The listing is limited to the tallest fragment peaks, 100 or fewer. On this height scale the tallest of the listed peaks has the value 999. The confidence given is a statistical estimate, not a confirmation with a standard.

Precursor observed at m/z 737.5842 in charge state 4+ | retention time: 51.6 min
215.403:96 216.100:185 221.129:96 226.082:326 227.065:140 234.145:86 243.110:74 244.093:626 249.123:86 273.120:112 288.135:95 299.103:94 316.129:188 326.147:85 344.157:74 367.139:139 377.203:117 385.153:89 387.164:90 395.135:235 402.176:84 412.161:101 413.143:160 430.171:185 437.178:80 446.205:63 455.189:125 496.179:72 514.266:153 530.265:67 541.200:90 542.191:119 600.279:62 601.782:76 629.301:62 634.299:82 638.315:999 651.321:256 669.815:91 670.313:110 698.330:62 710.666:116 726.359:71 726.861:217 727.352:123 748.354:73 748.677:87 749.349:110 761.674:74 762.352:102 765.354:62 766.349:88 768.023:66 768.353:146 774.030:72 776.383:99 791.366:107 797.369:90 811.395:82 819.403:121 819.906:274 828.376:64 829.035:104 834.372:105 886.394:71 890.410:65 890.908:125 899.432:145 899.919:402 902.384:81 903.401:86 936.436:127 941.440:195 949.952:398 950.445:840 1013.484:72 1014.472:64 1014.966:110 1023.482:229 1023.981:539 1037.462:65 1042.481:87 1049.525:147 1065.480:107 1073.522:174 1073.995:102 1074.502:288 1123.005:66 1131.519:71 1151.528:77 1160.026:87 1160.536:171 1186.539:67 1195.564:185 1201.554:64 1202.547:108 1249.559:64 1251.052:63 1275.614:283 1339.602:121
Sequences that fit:
1. [Acetyl]-SNWEAGNTFTC[Carbamidomethyl]SVLHEGLHNHHTEK | possible, 45%
Neutral mass: 2946.308 Da
What each peak is:
216.100,a(2)
226.082,b(2)-H2O
227.065,b(2)-NH3
243.110,AGN internal
244.093,b(2)
249.123,y(4)-NH3 2+
273.120,GNT internal
344.157,AGNT internal
377.203,y(3)
387.164,WEA internal
402.176,a(3)
412.161,b(3)-H2O
413.143,b(3)-NH3
430.171,b(3)
514.266,y(4)
541.200,b(4)-H2O
542.191,b(4)-NH3
634.299,y(5)-NH3
651.321,y(5)
669.815,y(11) 2+
670.313,y(11) 2+ M+1
726.359,y(12) 2+
765.354,y(6)
766.349,b(20) 3+
819.403,y(14) 2+
890.410,y(15)-H2O 2+
890.908,y(15)-NH3 2+
899.432,y(15) 2+
941.440,y(16)-NH3 2+
949.952,y(16) 2+
1014.472,y(17)-H2O 2+
1014.966,y(17)-NH3 2+
1023.482,y(17) 2+
1023.981,y(17) 2+ M+1
1065.480,y(18)-NH3 2+
1073.995,y(18) 2+
1186.539,y(21)-NH3 2+
1201.554,y(10)
1251.052,y(22)-NH3 2+

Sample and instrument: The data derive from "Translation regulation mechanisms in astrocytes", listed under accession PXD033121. Species: Mus musculus. The digestion used trypsin. MS2 spectra: HCD, acquired on Q Exactive HF.